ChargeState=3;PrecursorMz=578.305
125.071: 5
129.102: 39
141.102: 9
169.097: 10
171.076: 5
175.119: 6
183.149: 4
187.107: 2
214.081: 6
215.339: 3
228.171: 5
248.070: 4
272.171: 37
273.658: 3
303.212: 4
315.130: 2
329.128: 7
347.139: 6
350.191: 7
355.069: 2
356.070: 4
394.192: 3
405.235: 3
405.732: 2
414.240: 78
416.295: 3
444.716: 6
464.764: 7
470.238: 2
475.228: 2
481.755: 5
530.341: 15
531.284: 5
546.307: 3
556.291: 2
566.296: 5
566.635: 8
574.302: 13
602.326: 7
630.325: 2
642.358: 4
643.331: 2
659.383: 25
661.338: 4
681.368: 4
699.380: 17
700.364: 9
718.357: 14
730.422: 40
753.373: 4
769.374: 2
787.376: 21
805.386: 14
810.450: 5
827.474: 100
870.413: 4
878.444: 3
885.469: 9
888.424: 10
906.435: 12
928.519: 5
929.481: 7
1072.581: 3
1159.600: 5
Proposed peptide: KVC[+57.0215]SVSGSTPAENIRK - 0.99
Modified residues: carbamidomethylation on C3
Theoretical neutral mass: 1731.8938 Da
Share of listed intensity explained: 75%
Bond coverage: 12 of 15
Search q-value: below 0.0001
Organism: Frankia alni
Residues the ladder does not order: K1-V2, C3-S4, R15-K16
Fragment matches:
129.102 y1-18
141.102 internal PA-28
169.097 internal PA
187.107 internal SV
228.171 b2
248.070 internal C[+57.0215]S
303.212 y2
315.130 internal AEN
329.128 internal VC[+57.0215]S-18
347.139 internal VC[+57.0215]S
394.192 b8-18^2
405.235 y7-18^2
405.732 y7-17^2
414.240 y7^2
416.295 y3
444.716 b9-18^2
464.764 y8^2
475.228 b4
530.341 y4
546.307 a5
556.291 b5-18
574.302 b5
642.358 y5-17
659.383 y5
661.338 b6
681.368 internal PAENIR
718.357 b7
730.422 y6
753.373 y14^2
787.376 b8-18
805.386 b8
810.450 y7-17
827.474 y7
878.444 a9
888.424 b9-18
906.435 b9
928.519 y8
1072.581 y10
1159.600 y11

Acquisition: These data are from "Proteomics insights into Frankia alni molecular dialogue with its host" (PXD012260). Taxon: Frankia alni ACN14a. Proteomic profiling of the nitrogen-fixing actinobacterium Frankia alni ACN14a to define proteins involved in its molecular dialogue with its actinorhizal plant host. The sample: strain: ACN14a. Digestion was done with trypsin. MS used: Q Exactive.